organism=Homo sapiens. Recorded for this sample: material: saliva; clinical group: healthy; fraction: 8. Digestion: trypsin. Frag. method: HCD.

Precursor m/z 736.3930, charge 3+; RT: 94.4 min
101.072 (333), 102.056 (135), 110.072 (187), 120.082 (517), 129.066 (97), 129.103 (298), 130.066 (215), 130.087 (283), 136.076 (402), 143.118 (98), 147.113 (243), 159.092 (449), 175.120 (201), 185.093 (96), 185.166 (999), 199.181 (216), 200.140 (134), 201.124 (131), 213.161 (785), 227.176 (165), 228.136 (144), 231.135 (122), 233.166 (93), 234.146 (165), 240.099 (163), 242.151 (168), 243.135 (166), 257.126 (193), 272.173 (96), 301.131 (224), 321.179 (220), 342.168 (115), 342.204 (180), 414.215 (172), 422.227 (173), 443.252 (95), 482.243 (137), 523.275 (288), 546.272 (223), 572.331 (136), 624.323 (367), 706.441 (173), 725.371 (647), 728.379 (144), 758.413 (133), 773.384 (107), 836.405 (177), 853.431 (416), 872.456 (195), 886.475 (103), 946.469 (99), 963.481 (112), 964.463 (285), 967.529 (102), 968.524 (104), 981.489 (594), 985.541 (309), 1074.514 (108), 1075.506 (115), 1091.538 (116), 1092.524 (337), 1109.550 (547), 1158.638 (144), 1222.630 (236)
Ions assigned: 101.072 [immonium Q], 102.056 [immonium E], 129.103 [y1-18], 130.087 [y1-17], 147.113 [y1], 159.092 [immonium W], 185.166 [a2], 199.181 [LL-28 internal], 213.161 [b2], 227.176 [LL internal], 234.146 [y2], 242.151 [LQ internal], 243.135 [LE internal], 257.126 [QQ internal], 321.179 [y3], 342.204 [b3], 422.227 [y4], 443.252 [b4], 482.243 [y9-18^2+], 523.275 [y5], 546.272 [y10-18^2+], 624.323 [y6], 725.371 [y7], 836.405 [y8-17], 853.431 [y8], 872.456 [b7], 963.481 [y9-18], 964.463 [y9-17], 967.529 [b8-18], 968.524 [b8-18 isotope], 981.489 [y9], 985.541 [b8], 1091.538 [y10-18], 1092.524 [y10-17], 1109.550 [y10], 1222.630 [y11]
Candidate: VLETKWN[Deamidated]LLQQQTTTTSSK, 99%
Modified residues: deamidation on N7 | Calculated monoisotopic mass: 2206.1481 Da | Bond coverage: 15 of 18 | Measured neutral mass: 2206.157 Da | Residues whose order the peaks leave open: V1-L2, K5-N7